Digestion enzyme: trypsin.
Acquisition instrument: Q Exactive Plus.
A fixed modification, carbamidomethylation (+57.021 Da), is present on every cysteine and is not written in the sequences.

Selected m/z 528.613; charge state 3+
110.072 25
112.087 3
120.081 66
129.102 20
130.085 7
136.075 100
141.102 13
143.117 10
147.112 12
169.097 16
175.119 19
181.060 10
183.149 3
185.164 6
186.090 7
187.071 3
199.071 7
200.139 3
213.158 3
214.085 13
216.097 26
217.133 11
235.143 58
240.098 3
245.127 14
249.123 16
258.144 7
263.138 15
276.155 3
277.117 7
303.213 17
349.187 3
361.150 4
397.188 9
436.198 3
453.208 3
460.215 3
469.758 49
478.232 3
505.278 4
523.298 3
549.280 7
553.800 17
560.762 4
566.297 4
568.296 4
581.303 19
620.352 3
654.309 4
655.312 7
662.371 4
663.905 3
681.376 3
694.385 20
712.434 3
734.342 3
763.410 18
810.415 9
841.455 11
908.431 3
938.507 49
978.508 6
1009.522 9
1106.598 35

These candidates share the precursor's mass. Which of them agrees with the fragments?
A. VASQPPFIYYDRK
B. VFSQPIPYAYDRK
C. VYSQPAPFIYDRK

C, VYSQPAPFIYDRK. Matched ions (b and y): 4 for A, 3 for B and 12 for C.

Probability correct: 99%
Matched peaks:
mz,ion
147.112,y1 +K
303.213,y2 +R
581.303,y4 +YD
694.385,y5 +I
841.455,y6 +F
938.507,y7 +P
469.758,y7²⁺
505.278,y8²⁺ +A
1106.598,y9 +P
553.800,y9²⁺
263.138,b2 +VY
478.232,b4 +SQ
129.102,y1-H2O
130.085,y1-NH3
245.127,b2-H2O
460.215,b4-H2O
235.143,a2
141.102,internal-PA-CO
169.097,internal-PA
216.097,internal-SQ
112.087,imm R-NH3
120.081,imm F
136.075,imm Y